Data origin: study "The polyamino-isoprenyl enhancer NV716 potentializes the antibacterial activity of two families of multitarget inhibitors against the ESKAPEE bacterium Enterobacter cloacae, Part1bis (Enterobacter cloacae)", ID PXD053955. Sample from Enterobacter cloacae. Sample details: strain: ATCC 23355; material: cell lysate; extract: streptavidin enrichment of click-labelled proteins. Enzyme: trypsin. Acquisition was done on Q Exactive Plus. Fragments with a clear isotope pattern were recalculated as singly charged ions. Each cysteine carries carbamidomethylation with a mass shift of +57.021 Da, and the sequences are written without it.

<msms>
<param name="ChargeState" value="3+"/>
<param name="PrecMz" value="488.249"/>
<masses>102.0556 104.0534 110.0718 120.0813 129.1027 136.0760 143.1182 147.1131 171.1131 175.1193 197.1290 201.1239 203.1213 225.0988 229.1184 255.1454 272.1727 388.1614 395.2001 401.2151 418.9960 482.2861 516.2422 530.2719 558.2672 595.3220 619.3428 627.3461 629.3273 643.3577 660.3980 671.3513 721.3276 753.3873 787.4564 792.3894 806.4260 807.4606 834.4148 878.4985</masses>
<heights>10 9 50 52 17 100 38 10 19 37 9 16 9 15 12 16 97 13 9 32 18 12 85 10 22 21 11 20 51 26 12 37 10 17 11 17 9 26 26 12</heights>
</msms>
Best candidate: GLSHYLYLDEPR, probability 50%; or GLSHYLYIDEPR, probability 50%
I/L variants: identical fragment masses.
Precursor neutral mass: 1461.725 Da
Fragment matches, assuming the first: 175.1193 [y1]; 272.1727 [y2]; 401.2151 [y3]; 516.2422 [y4]; 629.3273 [y5]; 792.3894 [y6]; 171.1131 [b2]; 395.2001 [b4]; 558.2672 [b5]; 671.3513 [b6]; 834.4148 [b7]; 255.1454 [y2-17]; 143.1182 [a2]; 530.2719 [a5]; 643.3577 [a6]; 806.4260 [a7]; 201.1239 [internal-LS]; 225.0988 [internal-SH]; 229.1184 [internal-LD]; 388.1614 [internal-SHY]; 102.0556 [imm. E]; 110.0718 [imm. H]; 136.0760 [imm. Y]